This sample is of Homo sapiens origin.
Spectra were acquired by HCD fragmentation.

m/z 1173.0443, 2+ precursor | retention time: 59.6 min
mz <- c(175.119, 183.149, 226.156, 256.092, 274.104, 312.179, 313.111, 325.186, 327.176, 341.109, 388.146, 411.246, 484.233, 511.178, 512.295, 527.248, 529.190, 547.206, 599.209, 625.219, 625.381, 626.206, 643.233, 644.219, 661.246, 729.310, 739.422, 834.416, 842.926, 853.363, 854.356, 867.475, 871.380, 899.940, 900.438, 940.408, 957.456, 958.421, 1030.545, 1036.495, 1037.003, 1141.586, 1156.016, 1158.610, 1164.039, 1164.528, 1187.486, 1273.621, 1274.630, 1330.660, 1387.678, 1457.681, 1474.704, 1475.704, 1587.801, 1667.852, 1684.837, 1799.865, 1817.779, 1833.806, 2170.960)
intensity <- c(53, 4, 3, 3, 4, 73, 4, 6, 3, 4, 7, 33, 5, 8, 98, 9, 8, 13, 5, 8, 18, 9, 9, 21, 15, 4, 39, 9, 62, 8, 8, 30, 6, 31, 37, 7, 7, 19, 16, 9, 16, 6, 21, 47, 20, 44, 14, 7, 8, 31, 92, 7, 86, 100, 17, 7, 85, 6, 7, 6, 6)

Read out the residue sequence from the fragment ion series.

The 2+ precursor ion, m/z 1173.0443, has neutral mass 2344.074 Da.

In the y series, reading runs from the C-terminus and begins at water plus a proton (19.018):
y1 175.119: +156.101 = R
y2 312.179: +137.060 = H
y3 411.246: +99.067 = V
y4 512.295: +101.049 = T
y5 625.381: +113.086 = L/I
y6 739.422: +114.041 = N
y7 867.475: +128.053 = Q
y8 1030.545: +163.070 = Y
y9 1158.610: +128.065 = Q
y10 1273.621: +115.011 = D
y11 1330.660: +57.039 = G
y12 1387.678: +57.018 = G
y13 1474.704: +87.026 = S
y14 1587.801: +113.097 = L/I
y15 1684.837: +97.036 = P
Between the last y ion and the whole peptide (MH+): 660.24 = residues left unassigned

b ions in order from the N-terminus, measured from a proton (1.007):
b ion 274.104: +273.097 = a gap, perhaps C(+57.02) + L/I, or S + W
b ion 547.206: +273.102 = a gap, perhaps C(+57.02) + L/I, or S + W
b ion 661.246: +114.040 = N
b ion 871.380: +210.134 = a gap, perhaps L/I + P
b ion 958.421: +87.041 = S
b ion 1187.486: +229.065 = a gap, perhaps D + N
b ion 1833.806: +646.320 = residues left unassigned

These steps get as far as {273.097}{273.102}NPLSGGDQYQNLTVHR, leaving the gaps open. L stands for leucine or isoleucine, which have the same mass.

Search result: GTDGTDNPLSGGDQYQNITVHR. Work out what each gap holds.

Gap 273.097 -> GTD (273.096)
Gap 273.102 -> GTD (273.096)
Its calculated mass is 2344.068 Da, and the precursor gives 2344.074.

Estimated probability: 99%
Ions assigned: 175.119 is y(1), 256.092 is b(3)-18, 274.104 is b(3), 312.179 is y(2), 313.111 is b(4)-18, 325.186 is internal NPL, 388.146 is internal GTDN, 411.246 is y(3), 512.295 is y(4), 527.248 is internal PLSGGD, 529.190 is b(6)-18, 547.206 is b(6), 625.381 is y(5), 643.233 is b(7)-18, 644.219 is b(7)-17, 661.246 is b(7), 739.422 is y(6), 834.416 is y(15)-17^2, 842.926 is y(15)^2, 853.363 is b(9)-18, 854.356 is b(9)-17, 867.475 is y(7), 871.380 is b(9), 899.940 is y(16)^2, 900.438 is y(16)^2+i, 940.408 is b(10)-18, 957.456 is y(17)^2, 958.421 is b(10), 1030.545 is y(8), 1036.495 is y(19)^2, 1037.003 is y(19)^2+i, 1141.586 is y(9)-17, 1158.610 is y(9), 1164.039 is precursor-18^2, 1164.528 is precursor-17^2, 1187.486 is b(13), 1273.621 is y(10), 1274.630 is y(10)+i, 1330.660 is y(11), 1387.678 is y(12), 1457.681 is y(13)-17, 1474.704 is y(13), 1475.704 is y(13)+i, 1587.801 is y(14), 1684.837 is y(15), 1833.806 is b(18), 2170.960 is b(21)